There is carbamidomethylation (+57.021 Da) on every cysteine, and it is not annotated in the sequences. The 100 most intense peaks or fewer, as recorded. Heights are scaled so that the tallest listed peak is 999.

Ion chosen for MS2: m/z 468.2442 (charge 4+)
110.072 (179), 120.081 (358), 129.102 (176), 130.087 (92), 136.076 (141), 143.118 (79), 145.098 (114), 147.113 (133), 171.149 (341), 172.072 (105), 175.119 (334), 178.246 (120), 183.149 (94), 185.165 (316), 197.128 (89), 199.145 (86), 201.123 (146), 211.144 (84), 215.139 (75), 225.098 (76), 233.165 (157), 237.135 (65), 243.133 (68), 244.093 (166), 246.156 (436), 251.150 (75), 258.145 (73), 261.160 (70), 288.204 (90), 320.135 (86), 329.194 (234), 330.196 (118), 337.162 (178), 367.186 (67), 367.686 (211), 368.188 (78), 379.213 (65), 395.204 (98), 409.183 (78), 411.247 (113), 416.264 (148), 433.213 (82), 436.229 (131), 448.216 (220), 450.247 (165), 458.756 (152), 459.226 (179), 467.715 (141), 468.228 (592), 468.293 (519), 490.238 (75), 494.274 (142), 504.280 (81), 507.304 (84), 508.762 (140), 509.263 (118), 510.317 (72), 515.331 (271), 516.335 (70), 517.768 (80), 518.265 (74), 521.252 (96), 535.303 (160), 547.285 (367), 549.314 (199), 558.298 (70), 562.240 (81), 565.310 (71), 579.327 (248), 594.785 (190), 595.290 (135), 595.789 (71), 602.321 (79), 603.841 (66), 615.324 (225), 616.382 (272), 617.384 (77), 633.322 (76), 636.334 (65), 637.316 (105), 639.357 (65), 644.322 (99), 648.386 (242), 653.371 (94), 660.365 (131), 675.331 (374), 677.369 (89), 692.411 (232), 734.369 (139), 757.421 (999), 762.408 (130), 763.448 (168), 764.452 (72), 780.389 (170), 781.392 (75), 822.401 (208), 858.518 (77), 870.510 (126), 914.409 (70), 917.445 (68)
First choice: SHVAVFPASHYVVEEAK 90%
Calculated monoisotopic mass: 1868.9421 Da | Precursor mass error: +3.0 ppm | Share of listed intensity explained: 10% | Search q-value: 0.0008 | Precursor neutral mass: 1868.948 Da | Order not fixed by the main ion series: S1-H2, V3-A4, F6-A16
Ions assigned: 110.072 [imm H] | 120.081 [imm F] | 129.102 [y1-H2O] | 130.087 [y1-NH3] | 136.076 [imm Y] | 147.113 [y1] | 201.123 [y2-NH3] | 225.098 [b2] | 395.204 [b4] | 494.274 [b5]
Probable co-eluting peptide: VVQAHIPIVSDAR, charge 3, m/z 468.94; its peaks: 175.119 [y1] | 199.145 [b2] | 246.156 [y2] | 448.216 [y4] | 535.303 [b5] | 547.285 [y5] | 648.386 [b6] | 660.365 [y6] | 757.421 [y7] | 858.518 [b8] | 870.510 [y8]

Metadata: Taxon: Moorella thermoacetica ATCC 39073. Recorded for this sample: strain: ATCC 39073. Cleavage enzyme: trypsin. Spectra from Orbitrap Fusion Lumos, fragmentation method HCD.